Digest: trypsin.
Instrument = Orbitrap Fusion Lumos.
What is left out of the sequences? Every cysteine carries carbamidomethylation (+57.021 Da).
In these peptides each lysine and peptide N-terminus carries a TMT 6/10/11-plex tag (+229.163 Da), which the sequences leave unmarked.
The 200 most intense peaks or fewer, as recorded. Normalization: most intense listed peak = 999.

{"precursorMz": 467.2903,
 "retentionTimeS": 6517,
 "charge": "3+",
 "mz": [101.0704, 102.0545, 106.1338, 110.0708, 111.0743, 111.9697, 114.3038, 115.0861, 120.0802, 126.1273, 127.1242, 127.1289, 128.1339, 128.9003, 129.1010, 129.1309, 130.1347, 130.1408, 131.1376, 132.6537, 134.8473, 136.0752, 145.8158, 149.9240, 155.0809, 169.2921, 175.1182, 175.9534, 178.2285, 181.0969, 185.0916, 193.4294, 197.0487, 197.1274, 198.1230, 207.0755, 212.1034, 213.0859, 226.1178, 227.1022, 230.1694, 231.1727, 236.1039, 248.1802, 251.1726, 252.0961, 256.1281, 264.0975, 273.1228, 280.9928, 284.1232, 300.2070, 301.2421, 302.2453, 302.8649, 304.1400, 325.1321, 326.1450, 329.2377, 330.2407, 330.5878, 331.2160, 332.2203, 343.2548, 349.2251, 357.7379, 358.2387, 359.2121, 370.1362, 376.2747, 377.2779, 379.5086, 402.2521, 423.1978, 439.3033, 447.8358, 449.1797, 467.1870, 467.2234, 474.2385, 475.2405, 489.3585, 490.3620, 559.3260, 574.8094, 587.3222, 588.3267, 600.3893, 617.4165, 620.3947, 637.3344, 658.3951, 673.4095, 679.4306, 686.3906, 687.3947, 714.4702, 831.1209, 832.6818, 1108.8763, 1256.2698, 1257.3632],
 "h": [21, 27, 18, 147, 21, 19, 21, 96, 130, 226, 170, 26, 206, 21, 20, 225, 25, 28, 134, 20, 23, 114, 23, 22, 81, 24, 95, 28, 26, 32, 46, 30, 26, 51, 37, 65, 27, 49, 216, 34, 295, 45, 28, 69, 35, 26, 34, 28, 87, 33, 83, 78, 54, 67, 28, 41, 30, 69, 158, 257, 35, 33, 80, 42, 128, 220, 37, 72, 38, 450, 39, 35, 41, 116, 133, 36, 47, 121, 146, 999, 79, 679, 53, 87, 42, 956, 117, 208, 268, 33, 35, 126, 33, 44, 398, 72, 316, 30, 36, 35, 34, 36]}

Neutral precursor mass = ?
Evaluating 3 × (m/z − 1.00728) gives 1398.849 Da.

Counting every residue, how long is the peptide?
Residues: 8.

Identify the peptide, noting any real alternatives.
EDLVPQLK (99%)

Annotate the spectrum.
101.0704 → imm Q
102.0545 → imm E
126.1273 → reporter
127.1242 → reporter
127.1289 → reporter
128.1339 → reporter
129.1309 → reporter
130.1347 → reporter
130.1408 → reporter
131.1376 → reporter
197.1274 → int VP
198.1230 → int PQ-CO
226.1178 → int PQ
230.1694 → intact tag
231.1727 → intact tag 13C
331.2160 → a1
349.2251 → y4-NH3++
357.7379 → y4++
358.2387 → y4++ 13C
359.2121 → b1
376.2747 → y1
377.2779 → y1 13C
474.2385 → b2
475.2405 → b2 13C
489.3585 → y2
490.3620 → y2 13C
559.3260 → a3
587.3222 → b3
588.3267 → b3 13C
600.3893 → y3-NH3
617.4165 → y3
658.3951 → a4
686.3906 → b4
687.3947 → b4 13C
714.4702 → y4

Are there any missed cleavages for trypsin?
None.

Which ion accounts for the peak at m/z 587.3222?
The peak at m/z 587.3222 is assigned to b3, which represents the first 3 residues (EDL), charge 1+.

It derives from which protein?
C2 domain-containing protein (MYOF, A0ABI7XJ63), residues 1409 to 1416.

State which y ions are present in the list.
y1, y2, y3 and y4.